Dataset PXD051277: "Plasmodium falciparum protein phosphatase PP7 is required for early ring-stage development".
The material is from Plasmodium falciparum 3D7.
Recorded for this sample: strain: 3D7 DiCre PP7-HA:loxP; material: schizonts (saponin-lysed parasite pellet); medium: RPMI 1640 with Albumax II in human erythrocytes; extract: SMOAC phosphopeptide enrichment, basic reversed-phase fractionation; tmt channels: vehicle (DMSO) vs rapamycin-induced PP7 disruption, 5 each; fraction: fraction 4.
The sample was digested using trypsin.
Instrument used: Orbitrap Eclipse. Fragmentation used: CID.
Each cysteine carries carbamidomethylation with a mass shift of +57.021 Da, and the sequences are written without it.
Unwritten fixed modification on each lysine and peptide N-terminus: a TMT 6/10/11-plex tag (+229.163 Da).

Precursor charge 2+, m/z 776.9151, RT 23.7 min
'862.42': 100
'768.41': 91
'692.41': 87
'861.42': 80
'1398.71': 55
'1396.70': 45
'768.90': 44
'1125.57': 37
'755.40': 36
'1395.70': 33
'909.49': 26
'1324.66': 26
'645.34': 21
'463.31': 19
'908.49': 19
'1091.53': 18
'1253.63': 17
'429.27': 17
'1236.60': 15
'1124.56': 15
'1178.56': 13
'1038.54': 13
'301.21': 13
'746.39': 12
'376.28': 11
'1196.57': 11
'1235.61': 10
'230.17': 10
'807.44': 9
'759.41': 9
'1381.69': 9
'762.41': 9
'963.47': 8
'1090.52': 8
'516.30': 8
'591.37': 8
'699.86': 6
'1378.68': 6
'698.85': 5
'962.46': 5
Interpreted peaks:
y1 +K: 376.28
y2 +S: 463.31
y3 +Q: 591.37
y4 +T: 692.41
y5 +D: 807.44
y6 +T: 908.49
y8 +SE: 1124.56
b1 +A: 301.21
b2 +Q: 429.27
b3 +S: 516.30
b4 +E: 645.34
b5 +T: 746.39
b6 +D: 861.42
b7 +T: 962.46
b8 +Q: 1090.52
cleaved tag: 230.17
Hits: {"AQSETDTQSK": "99%"}
PTMs: only the fixed ones; Elemental formula: C58[13C]8H111N15[15N]2O25; Calculated monoisotopic mass: 1551.8146 Da; Mass error: +0.7 ppm; Share of listed intensity explained: 35%; Bond coverage: 9 of 9; Organism: Plasmodium falciparum; Precursor neutral mass: 1551.816 Da; Order not fixed by the main ion series: none